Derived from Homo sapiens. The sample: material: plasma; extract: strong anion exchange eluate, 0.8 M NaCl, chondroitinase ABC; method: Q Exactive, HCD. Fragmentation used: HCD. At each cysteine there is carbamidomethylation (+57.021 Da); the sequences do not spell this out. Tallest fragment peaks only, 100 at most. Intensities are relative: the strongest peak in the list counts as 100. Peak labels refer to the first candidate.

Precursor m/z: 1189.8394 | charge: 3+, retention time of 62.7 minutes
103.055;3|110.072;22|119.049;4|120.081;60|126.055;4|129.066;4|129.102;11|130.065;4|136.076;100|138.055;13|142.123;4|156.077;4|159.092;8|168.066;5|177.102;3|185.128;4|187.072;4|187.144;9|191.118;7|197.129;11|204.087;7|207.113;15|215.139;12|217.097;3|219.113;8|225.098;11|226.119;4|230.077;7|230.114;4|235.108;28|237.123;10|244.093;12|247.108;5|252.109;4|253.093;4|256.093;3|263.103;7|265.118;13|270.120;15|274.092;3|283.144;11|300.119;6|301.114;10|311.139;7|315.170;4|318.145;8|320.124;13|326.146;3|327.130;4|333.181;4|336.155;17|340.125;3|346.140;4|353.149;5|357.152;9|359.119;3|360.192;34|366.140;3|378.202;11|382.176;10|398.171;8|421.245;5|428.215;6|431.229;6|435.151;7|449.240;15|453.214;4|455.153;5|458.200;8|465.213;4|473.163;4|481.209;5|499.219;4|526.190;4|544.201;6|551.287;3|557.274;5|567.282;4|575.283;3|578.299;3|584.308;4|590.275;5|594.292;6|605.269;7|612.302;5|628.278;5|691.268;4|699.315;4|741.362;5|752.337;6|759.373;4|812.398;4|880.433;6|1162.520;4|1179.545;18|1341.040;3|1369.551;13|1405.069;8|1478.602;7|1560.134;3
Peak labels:
m/z 110.072: imm. H
m/z 120.081: imm. F
m/z 129.066: int. AG
m/z 136.076: imm. Y
m/z 187.072: int. DA
m/z 187.144: a2
m/z 191.118: int. FA-CO
m/z 197.129: b2-H2O
m/z 207.113: int. YA-CO
m/z 215.139: b2
m/z 219.113: int. FA
m/z 225.098: int. SH
m/z 230.077: int. GGD
m/z 235.108: int. YA
m/z 237.123: int. TY-CO
m/z 244.093: int. GDA
m/z 247.108: int. TY-H2O
m/z 252.109: y2-H2O
m/z 253.093: y2-NH3
m/z 263.103: int. FD
m/z 265.118: int. TY
m/z 270.120: y2
m/z 283.144: int. YF-CO
m/z 300.119: int. DPS
m/z 301.114: int. AGGD
m/z 311.139: int. YF
m/z 318.145: int. TYA-H2O
m/z 320.124: int. FDG
m/z 326.146: int. TSH
m/z 336.155: int. TYA
m/z 340.125: y3-NH3
m/z 357.152: y3
m/z 359.119: int. DAGD
m/z 360.192: b3-H2O
m/z 378.202: b3
m/z 382.176: int. AYF
m/z 398.171: int. YAY
m/z 421.245: a4
m/z 428.215: int. PSDK
m/z 431.229: b4-H2O
m/z 435.151: int. DGFD
m/z 449.240: b4
m/z 453.214: int. AYFA
m/z 458.200: y4
m/z 499.219: int. TYAY
m/z 575.283: int. PSDKF
m/z 584.308: a5
m/z 590.275: y10²⁺
m/z 594.292: b5-H2O
m/z 605.269: y5
m/z 612.302: b5
m/z 741.362: b6-H2O
m/z 752.337: y6
m/z 759.373: b6
m/z 812.398: b7-H2O
m/z 880.433: y7
m/z 1162.520: y10-NH3
m/z 1179.545: y10
m/z 1341.040: y25²⁺
m/z 1369.551: y26²⁺
m/z 1405.069: y27²⁺
m/z 1478.602: y28²⁺
m/z 1560.134: y29²⁺
Plausible peptides:
#1 LTYAYFAGGDAGDAFDGFDFGDDPSDKFFTSHN | 90%
Formula: C163H211N37O55
Precursor error: +3.2 ppm
Explained intensity: 80%
Bonds covered: 14 of 32
Protein's organism: Homo sapiens
Precursor neutral mass: 3566.496 Da
Stretches of unproven order: L1-T2, G9-D23, P24-D26, H32-N33